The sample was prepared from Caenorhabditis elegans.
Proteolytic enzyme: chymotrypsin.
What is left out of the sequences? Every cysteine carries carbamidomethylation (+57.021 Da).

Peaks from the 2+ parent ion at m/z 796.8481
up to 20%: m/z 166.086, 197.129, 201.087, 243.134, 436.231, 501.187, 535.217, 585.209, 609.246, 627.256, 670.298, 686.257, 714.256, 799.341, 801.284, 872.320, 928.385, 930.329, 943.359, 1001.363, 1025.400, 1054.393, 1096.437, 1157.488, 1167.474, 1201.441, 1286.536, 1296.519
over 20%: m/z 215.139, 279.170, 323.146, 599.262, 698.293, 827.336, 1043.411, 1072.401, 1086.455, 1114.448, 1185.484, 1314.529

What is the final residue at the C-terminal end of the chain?
Phenylalanine, F.

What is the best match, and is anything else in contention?
1. LECSHAETDAAEIF | confident

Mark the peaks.
166.086 (y1), 201.087 (internal-AE), 215.139 (a2), 243.134 (b2), 279.170 (y2), 599.262 (a5), 609.246 (b5-18), 627.256 (b5), 670.298 (a6), 698.293 (b6), 799.341 (a7), 827.336 (b7), 928.385 (b8), 1025.400 (b9-18), 1043.411 (b9), 1086.455 (a10), 1096.437 (b10-18), 1114.448 (b10), 1157.488 (a11), 1167.474 (b11-18), 1185.484 (b11), 1286.536 (a12), 1296.519 (b12-18), 1314.529 (b12)

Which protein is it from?
Major sperm protein (CELE_F13A7.1, O17799), residues 79 to 92.

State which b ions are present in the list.
b2, b5, b6, b7, b8, b9, b10, b11 and b12.

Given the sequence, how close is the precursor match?
With a calculated m/z of 796.8485, the error comes to -0.5 ppm.